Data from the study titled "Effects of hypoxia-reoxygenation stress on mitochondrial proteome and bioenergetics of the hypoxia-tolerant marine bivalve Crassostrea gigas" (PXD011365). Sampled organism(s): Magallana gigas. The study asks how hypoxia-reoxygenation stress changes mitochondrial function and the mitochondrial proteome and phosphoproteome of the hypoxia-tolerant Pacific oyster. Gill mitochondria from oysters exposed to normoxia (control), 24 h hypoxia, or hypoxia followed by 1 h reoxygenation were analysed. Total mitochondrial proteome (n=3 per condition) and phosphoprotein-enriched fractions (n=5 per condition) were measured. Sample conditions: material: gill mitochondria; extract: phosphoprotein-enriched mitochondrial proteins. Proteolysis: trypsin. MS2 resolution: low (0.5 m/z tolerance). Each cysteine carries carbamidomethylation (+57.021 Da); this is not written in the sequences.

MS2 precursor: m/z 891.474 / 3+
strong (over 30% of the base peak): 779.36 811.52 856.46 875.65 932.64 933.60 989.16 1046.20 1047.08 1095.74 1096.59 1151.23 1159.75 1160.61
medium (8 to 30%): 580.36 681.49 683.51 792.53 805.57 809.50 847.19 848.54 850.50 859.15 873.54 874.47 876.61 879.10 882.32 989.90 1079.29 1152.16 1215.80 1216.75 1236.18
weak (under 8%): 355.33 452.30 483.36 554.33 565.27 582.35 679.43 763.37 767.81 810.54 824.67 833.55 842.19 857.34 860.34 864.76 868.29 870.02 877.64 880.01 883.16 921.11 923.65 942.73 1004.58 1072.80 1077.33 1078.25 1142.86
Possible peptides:
* AGIIQVNINPQYRPEEVEFTLNK, near certain, 99%
Elemental formula: C120H190N32O37 | Share of listed intensity explained: 48% | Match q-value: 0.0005 | Organism: Magallana gigas
Ions assigned:
- 355.33: b4
- 483.36: b5
- 565.27: b6-NH3
- 582.35: b6
- 679.43: b7-NH3
- 681.49: y11++
- 792.53: b8-NH3
- 809.50: b8
- 810.54: b8 isotope
- 811.52: y20+++
- 850.50: y7
- 875.65: y14++
- 932.64: y15++
- 989.16: y16++
- 1046.20: y17++
- 1095.74: y18++
- 1159.75: y19++